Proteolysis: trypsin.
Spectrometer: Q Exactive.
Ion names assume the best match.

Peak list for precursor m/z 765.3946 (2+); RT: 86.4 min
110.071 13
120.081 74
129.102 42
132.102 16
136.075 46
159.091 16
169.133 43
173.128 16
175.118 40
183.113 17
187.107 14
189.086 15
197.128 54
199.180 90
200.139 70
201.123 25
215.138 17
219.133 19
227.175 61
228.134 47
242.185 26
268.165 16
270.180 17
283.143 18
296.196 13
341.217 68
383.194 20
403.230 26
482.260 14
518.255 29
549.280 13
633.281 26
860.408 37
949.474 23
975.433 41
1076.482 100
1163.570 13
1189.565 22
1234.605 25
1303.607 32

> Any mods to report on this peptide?
Negative.

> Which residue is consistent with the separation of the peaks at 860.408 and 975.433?
For a gap of 115.025, the match is aspartate (D), with residue mass 115.027.

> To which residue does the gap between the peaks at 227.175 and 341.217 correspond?
The step is 114.042; asparagine (N) has residue mass 114.043 and matches it.

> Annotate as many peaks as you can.
y1	175.118
a2	199.180
internal LN-28	200.139
internal IT	215.138
b2	227.175
internal LN	228.134
b3	341.217
y3	403.230
y4	518.255
y5	633.281
y7	860.408
y8	975.433
y9	1076.482
y10	1189.565
y11	1303.607

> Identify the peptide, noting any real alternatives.
LLNITDNIDDVER
Confidence in the match: very strong, 99%
Likely interfering peptide: VPVADVSVVDLTC(+57.02)R [z=2] - b2 197.128, b3 296.196, b5 482.260, y4 549.280, y8 949.474, y10 1163.570, y11 1234.605